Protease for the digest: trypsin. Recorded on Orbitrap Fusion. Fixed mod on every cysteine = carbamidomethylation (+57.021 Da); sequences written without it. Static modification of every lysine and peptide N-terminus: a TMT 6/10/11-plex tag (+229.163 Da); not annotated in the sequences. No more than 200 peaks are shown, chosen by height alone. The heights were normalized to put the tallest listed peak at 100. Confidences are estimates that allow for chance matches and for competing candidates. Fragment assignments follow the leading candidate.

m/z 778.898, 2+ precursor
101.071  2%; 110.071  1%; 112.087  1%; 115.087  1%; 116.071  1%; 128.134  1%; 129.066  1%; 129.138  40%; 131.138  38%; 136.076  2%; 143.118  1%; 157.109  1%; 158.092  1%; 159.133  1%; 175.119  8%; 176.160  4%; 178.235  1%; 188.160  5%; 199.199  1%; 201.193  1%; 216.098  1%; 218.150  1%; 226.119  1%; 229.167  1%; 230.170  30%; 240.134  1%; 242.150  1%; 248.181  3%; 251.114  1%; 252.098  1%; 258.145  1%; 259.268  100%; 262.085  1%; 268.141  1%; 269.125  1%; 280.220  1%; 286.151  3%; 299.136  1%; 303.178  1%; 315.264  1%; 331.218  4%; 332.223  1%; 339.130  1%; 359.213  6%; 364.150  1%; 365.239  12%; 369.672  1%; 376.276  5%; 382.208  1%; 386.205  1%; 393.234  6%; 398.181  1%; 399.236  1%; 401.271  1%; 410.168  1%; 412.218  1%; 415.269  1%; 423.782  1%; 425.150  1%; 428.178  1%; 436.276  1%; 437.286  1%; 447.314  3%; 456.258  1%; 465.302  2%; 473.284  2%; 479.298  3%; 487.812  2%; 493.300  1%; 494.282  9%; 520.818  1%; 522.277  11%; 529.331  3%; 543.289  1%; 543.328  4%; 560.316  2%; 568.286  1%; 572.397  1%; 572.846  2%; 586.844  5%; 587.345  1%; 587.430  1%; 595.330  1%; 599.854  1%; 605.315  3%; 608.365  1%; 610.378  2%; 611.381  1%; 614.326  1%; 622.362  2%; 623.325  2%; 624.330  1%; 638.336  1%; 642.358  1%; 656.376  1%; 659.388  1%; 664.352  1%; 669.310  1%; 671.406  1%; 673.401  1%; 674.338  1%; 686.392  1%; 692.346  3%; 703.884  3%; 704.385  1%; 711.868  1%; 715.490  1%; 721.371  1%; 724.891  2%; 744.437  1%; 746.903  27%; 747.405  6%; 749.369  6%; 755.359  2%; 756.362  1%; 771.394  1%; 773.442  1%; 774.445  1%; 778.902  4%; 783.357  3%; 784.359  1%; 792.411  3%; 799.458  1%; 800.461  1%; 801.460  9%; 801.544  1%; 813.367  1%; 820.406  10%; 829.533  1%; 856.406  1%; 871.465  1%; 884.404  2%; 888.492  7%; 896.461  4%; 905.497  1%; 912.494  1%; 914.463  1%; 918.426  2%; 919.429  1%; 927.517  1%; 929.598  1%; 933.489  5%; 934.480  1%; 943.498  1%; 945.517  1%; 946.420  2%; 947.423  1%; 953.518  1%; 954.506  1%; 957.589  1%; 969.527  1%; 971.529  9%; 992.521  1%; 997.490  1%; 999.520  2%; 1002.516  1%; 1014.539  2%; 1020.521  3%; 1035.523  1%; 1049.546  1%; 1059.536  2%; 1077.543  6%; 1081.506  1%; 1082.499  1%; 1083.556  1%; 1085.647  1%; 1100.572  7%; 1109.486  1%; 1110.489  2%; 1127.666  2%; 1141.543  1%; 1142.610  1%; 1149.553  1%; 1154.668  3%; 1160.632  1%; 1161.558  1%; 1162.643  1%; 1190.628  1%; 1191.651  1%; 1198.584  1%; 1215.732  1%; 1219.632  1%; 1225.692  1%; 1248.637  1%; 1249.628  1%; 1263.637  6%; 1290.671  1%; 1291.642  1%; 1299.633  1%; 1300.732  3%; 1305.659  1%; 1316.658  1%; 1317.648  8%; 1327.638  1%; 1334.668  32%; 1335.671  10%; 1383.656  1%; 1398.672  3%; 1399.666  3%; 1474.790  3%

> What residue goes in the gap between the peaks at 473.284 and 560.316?
The interval measures 87.032 and matches serine (S), residue mass 87.032.

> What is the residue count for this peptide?
Length: 12 residues.

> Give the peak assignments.
- immonium Q, 101.071
- immonium R-NH3, 112.087
- reporter ion, 128.134
- reporter ion, 129.138
- reporter ion, 131.138
- immonium Y, 136.076
- y1-H2O, 157.109
- y1-NH3, 158.092
- y1, 175.119
- tag ion, 230.170
- y2-NH3, 286.151
- y2, 303.178
- a1, 365.239
- b1, 393.234
- y3-NH3, 399.236
- y4-NH3, 456.258
- y4, 473.284
- a2, 494.282
- b2, 522.277
- y5-NH3, 543.289
- y5, 560.316
- b3-CH4SO, 605.315
- y6-NH3, 656.376
- b3, 669.310
- y6, 673.401
- b4-CH4SO, 692.346
- y7, 744.437
- parent-CH4SO^2, 746.903
- parent-CH4SO^2 isotope, 747.405
- b5-CH4SO, 749.369
- parent^2, 778.902
- y8, 801.460
- b5, 813.367
- b6-CH4SO, 820.406
- a6, 856.406
- y9-NH3, 871.465
- b6, 884.404
- y9, 888.492
- b7-CH4SO, 933.489
- y10-CH4SO, 971.529
- b7, 997.490
- b8-CH4SO, 1020.521
- y10, 1035.523
- b9-CH4SO, 1077.543
- y11-CH4SO, 1100.572
- b9, 1141.543
- b10-CH4SO, 1190.628

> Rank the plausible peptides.
YEM(+15.99)SGALSGLQR (confidence 99%)

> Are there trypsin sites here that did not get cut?
No, none.

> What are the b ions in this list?
b1, b2, b3, b5, b6, b7 and b9.

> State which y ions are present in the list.
y1, y2, y4, y5, y6, y7, y8, y9 and y10.